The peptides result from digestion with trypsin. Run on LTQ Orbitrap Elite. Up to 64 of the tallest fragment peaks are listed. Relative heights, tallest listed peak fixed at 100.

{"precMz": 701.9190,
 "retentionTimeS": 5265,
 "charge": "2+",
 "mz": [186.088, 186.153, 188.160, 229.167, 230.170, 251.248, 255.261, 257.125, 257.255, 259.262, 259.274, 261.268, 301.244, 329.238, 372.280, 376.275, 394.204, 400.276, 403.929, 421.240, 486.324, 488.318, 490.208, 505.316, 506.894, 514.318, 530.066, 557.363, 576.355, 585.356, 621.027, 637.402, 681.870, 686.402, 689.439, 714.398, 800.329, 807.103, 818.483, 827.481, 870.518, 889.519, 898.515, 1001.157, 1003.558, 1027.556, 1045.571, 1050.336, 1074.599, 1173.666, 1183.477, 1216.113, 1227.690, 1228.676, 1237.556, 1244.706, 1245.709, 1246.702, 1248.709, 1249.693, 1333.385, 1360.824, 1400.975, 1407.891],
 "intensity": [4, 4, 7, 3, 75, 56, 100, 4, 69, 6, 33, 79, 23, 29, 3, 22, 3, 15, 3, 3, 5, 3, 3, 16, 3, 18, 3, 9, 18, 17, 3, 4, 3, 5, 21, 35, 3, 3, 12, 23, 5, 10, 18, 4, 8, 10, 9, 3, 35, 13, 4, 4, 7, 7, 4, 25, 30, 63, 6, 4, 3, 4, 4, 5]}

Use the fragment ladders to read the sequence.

A neutral mass of 1401.823 Da follows from the precursor at m/z 701.9190 with charge 2+.

y ions, from the C-terminus, starting at water plus a proton (19.018):
y1 376.275: +357.257 = K(+229.16)
y2 505.316: +129.041 = E
y3 576.355: +71.039 = A
y4 689.439: +113.084 = L/I
y5 818.483: +129.044 = E
y6 889.519: +71.036 = A
y7 1003.558: +114.039 = N
y8 1074.599: +71.041 = A
From: last y ion; to: whole peptide (MH+); difference: 328.23 = V with the terminal +229.16

b ions in order from the N-terminus, measured from a proton (1.007):
b1 329.238: +328.231 = V with the terminal +229.16
b2 400.276: +71.038 = A
b3 514.318: +114.042 = N
b4 585.356: +71.038 = A
b5 714.398: +129.042 = E
b6 827.481: +113.083 = L/I
b7 898.515: +71.034 = A
b8 1027.556: +129.041 = E
Taking water and the last b ion from MH+ leaves 357.26 = K(+229.16)

The peptide [TMT6plex]-VANAELAEK[TMT6plex] is the match, with a theoretical mass of 1401.823 Da. The steps do not tell L from I, so the letters chosen there are not shown by the ladders.

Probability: 99%
Fragment assignments: 230.170 is tag ion | 714.398 is b5+ | 1074.599 is y8+ | 329.238 is b1+ | 301.244 is a1+ | 827.481 is b6+ | 376.275 is y1+ | 689.439 is y4+ | 514.318 is b3+ | 898.515 is b7+ | 576.355 is y3+ | 585.356 is b4+ | 505.316 is y2+ | 400.276 is b2+ | 818.483 is y5+ | 1027.556 is b8+ | 889.519 is y6+ | 557.363 is a4+ | 1003.558 is y7+ | 486.324 is a3+ | 686.402 is a5+ | 870.518 is a7+ | 257.125 is int. ANA | 372.280 is a2+